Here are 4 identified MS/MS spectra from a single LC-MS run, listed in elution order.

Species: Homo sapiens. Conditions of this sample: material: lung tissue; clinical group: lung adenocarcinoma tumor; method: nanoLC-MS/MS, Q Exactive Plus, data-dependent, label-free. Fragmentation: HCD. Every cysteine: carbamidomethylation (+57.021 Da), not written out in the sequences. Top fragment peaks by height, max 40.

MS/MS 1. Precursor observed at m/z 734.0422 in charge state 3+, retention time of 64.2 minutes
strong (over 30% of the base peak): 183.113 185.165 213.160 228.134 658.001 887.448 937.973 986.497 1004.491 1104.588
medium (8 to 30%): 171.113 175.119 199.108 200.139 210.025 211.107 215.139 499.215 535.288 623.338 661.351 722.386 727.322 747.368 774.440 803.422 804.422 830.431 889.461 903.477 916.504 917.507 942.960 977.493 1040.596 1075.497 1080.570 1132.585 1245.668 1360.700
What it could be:
- INPTNADIDLKDDLGNTLEK with an M+1 precursor	90%
Molecular formula: C93H155N25O36; Bonds covered: 11 of 19; Observed mass: 2199.105 Da (M+1 peak)
Ion assignments:
* 661.351 = y6
* 774.440 = y7 +L
* 889.461 = y8 +D
* 1004.491 = y9 +D
* 1132.585 = y10 +K
* 1245.668 = y11 +L
* 623.338 = y11²⁺
* 1360.700 = y12 +D
* 830.431 = y15²⁺ +ADI
* 887.448 = y16²⁺ +N
* 937.973 = y17²⁺ +T
* 986.497 = y18²⁺ +P
* 658.001 = y18³⁺
* 228.134 = b2 +IN
* 977.493 = y18-H2O²⁺
* 211.107 = b2-NH3
* 200.139 = a2
* 171.113 = int(LG)
* 199.108 = int(PT)
* 215.139 = int(TL)
* 499.215 = int(PTNAD)

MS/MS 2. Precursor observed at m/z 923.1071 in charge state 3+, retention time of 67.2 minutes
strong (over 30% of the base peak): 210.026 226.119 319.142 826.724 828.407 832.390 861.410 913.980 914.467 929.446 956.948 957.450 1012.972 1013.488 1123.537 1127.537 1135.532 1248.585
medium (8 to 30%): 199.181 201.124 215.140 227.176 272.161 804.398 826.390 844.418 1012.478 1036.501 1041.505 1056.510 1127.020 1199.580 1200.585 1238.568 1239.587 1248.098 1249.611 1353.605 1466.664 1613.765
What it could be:
- ALSPQGTAQGELFLDDGHTFNYQTR with an M+1 precursor	85%
- ALSPQ(+0.98)GTAQGELFLDDGHTFNYQTR	5%
Molecular formula: C121H180N34O41; Bonds covered: 13 of 24; Protein: Neutral alpha-glucosidase AB (GANAB, Q14697); Organism: Homo sapiens; Observed mass: 2766.299 Da (M+1 peak)
Ion assignments, assuming the first:
* 828.407 = y6
* 929.446 = y7 +T
* 1123.537 = y9 +GH
* 1238.568 = y10 +D
* 1353.605 = y11 +D
* 1466.664 = y12 +L
* 1613.765 = y13 +F
* 956.948 = y16²⁺ +GEL
* 1056.510 = y18²⁺ +AQ
* 1135.532 = y20²⁺ +GT
* 1199.580 = y21²⁺ +Q
* 1248.098 = y22²⁺ +P
* 861.410 = y23³⁺ +S
* 272.161 = b3 +ALS
* 1012.478 = y17-NH3²⁺
* 1127.020 = y20-NH3²⁺
* 1239.587 = y22-NH3²⁺
* 957.450 = y16²⁺ isotope
* 1012.972 = y17-NH3²⁺ isotope

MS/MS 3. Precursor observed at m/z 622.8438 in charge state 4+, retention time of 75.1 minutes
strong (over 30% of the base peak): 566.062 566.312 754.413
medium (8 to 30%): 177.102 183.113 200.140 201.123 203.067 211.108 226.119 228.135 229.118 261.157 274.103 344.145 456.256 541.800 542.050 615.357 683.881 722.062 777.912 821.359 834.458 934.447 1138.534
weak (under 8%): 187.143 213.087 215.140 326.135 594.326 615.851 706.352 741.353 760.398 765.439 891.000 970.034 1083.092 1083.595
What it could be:
- INPPQSAILGMHGIFDRPVAIGGK	90%
Molecular formula: C112H182N32O30S; Bonds covered: 9 of 23; Protein: Dihydrolipoyllysine-residue succinyltransferase component of 2-oxoglutarate dehydrogenase complex, mitochondrial (DLST, P36957); Organism: Homo sapiens; Observed mass: 2487.346 Da
Ion assignments:
* 261.157 = y3 +GGK
* 615.357 = y12²⁺
* 683.881 = y13²⁺ +H
* 456.256 = y13³⁺
* 777.912 = y15²⁺ +GM
* 834.458 = y16²⁺ +L
* 891.000 = y17²⁺ +I
* 970.034 = y19²⁺ +SA
* 722.062 = y21³⁺ +PQ
* 541.800 = y21⁴⁺
* 754.413 = y22³⁺ +P
* 566.062 = y22⁴⁺
* 228.135 = b2 +IN
* 211.108 = b2-NH3
* 200.140 = a2
* 594.326 = int(PPQSAI)
* 542.050 = y21⁴⁺ isotope
* 566.312 = y22⁴⁺ isotope

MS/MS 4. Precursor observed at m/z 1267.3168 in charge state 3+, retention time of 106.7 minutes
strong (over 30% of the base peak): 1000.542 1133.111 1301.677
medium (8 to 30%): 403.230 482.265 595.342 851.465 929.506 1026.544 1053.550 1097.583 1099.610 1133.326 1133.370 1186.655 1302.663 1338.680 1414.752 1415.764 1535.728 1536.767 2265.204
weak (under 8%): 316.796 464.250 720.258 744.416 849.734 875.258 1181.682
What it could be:
- LEEVGSQALVAGSYMPPSTVLQQIDSVANADIINAAK	90%
Molecular formula: C165H271N43O57S; Bonds covered: 11 of 36; Protein: Cytochrome b-c1 complex subunit 2, mitochondrial (UQCRC2, P22695); Organism: Homo sapiens; Observed mass: 3798.929 Da
Ion assignments:
* 403.230 = y4
* 744.416 = y7 +DII
* 929.506 = y9 +NA
* 1000.542 = y10 +A
* 1099.610 = y11 +V
* 1186.655 = y12 +S
* 1301.677 = y13 +D
* 1414.752 = y14 +I
* 2265.204 = y22
* 1133.111 = y22²⁺
* 1026.544 = b10
* 1097.583 = b11 +A
* 1535.728 = b15
* 595.342 = int(PPSTVL)
* 1415.764 = y14 isotope